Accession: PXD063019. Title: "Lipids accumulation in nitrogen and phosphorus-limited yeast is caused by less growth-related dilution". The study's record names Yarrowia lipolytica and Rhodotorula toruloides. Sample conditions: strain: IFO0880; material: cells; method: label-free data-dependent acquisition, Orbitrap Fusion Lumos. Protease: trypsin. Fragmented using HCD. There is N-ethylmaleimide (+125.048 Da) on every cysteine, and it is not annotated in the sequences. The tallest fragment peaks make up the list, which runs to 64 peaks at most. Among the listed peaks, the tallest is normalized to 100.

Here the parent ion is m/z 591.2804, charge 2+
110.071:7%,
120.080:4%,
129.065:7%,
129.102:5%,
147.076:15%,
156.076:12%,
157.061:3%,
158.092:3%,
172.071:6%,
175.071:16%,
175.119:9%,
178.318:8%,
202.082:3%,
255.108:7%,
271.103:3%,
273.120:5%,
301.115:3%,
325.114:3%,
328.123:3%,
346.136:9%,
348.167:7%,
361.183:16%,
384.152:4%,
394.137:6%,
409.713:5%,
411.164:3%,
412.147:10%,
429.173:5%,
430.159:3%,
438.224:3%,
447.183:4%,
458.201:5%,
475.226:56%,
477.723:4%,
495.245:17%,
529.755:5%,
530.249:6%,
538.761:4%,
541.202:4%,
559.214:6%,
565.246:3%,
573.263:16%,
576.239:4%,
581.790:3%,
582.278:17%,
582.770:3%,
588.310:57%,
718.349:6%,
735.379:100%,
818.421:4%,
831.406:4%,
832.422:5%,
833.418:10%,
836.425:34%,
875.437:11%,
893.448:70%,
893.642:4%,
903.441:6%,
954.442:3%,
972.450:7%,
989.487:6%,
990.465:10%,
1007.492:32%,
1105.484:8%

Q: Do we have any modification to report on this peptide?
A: Nope.

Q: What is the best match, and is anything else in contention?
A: SSNGTFINGER
Conf.: near certain
Lower-ranked matches: none close

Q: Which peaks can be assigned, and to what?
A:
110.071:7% [unassigned],
120.080:4% [immonium F],
129.065:7% [unassigned],
129.102:5% [unassigned],
147.076:15% [a2],
156.076:12% [unassigned],
157.061:3% [b2-H2O],
158.092:3% [y1-NH3],
172.071:6% [int(NG)],
175.071:16% [b2],
175.119:9% [y1],
178.318:8% [unassigned],
202.082:3% [int(SN)],
255.108:7% [int(NGT-H2O)],
271.103:3% [b3-H2O],
273.120:5% [int(NGT)],
301.115:3% [int(NGE)],
325.114:3% [unassigned],
328.123:3% [b4-H2O],
346.136:9% [b4],
348.167:7% [unassigned],
361.183:16% [y3],
384.152:4% [unassigned],
394.137:6% [unassigned],
409.713:5% [y7-H2O 2+],
411.164:3% [unassigned],
412.147:10% [unassigned],
429.173:5% [b5-H2O],
430.159:3% [b5-NH3],
438.224:3% [y8-H2O 2+],
447.183:4% [b5],
458.201:5% [y4-NH3],
475.226:56% [y4],
477.723:4% [unassigned],
495.245:17% [y9-H2O 2+],
529.755:5% [unassigned],
530.249:6% [unassigned],
538.761:4% [y10-H2O 2+],
541.202:4% [unassigned],
559.214:6% [unassigned],
565.246:3% [unassigned],
573.263:16% [unassigned],
576.239:4% [b6-H2O],
581.790:3% [unassigned],
582.278:17% [precursor-H2O 2+],
582.770:3% [precursor-NH3 2+],
588.310:57% [y5],
718.349:6% [y6-NH3],
735.379:100% [y6],
818.421:4% [y7-H2O],
831.406:4% [unassigned],
832.422:5% [unassigned],
833.418:10% [unassigned],
836.425:34% [y7],
875.437:11% [y8-H2O],
893.448:70% [y8],
893.642:4% [unassigned],
903.441:6% [unassigned],
954.442:3% [unassigned],
972.450:7% [unassigned],
989.487:6% [y9-H2O],
990.465:10% [y9-NH3],
1007.492:32% [y9],
1105.484:8% [unassigned]